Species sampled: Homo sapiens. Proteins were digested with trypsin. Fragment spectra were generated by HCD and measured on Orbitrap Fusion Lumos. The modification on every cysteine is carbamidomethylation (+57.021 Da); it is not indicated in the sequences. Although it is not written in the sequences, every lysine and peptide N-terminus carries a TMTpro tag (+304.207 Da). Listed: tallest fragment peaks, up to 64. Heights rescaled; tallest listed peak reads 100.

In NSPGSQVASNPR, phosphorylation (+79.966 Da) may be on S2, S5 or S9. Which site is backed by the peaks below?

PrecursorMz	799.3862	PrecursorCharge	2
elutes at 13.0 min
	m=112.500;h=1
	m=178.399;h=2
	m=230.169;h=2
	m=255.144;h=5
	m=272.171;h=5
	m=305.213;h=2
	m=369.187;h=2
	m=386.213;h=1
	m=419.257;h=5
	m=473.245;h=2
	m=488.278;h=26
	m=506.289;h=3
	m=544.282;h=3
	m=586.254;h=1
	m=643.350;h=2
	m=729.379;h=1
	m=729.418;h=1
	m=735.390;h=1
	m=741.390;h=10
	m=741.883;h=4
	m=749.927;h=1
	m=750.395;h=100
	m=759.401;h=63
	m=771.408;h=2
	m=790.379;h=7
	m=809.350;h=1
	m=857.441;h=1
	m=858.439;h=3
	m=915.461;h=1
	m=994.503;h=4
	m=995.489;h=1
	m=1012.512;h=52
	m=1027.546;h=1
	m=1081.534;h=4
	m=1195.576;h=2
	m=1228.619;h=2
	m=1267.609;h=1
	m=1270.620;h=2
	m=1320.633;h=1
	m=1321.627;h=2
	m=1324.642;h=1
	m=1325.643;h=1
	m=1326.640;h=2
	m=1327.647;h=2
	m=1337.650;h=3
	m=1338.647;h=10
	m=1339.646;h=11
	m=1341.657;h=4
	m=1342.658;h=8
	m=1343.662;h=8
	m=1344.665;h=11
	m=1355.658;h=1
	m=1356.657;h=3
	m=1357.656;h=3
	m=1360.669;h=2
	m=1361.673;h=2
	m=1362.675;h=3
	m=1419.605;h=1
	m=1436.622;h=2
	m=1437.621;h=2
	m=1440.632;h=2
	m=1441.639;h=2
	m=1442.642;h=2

The ion evidence from y8 at 858.439, y9 at 915.461 and y10 at 1012.512 matches a modified S2 and not a modification on S5. The observation of y5 at 544.282, y7 at 771.408 and y10 at 1012.512 is consistent with S2 and inconsistent with S9. S2 carries the modification: NS(ph)PGSQVASNPR.

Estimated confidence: confident
Peak assignments: 272.171 y2 +PR | 386.213 y3 +N | 473.245 y4 +S | 544.282 y5 +A | 643.350 y6 +V | 771.408 y7 +Q | 858.439 y8 +S | 915.461 y9 +G | 1012.512 y10 +P | 419.257 b1 +N | 586.254 b2 +S(ph) | 255.144 y2-NH3 | 369.187 y3-NH3 | 994.503 y10-H2O | 995.489 y10-NH3 | 1081.534 y11-H3PO4 | 488.278 b2-H3PO4 | 729.379 b5-H3PO4 | 809.350 b5-H2O | 857.441 b6-H3PO4 | 1027.546 b8-H3PO4 | 1228.619 b10-H3PO4 | 750.395 precursor-H3PO4^2 | 790.379 precursor-H2O^2 | 305.213 tag ion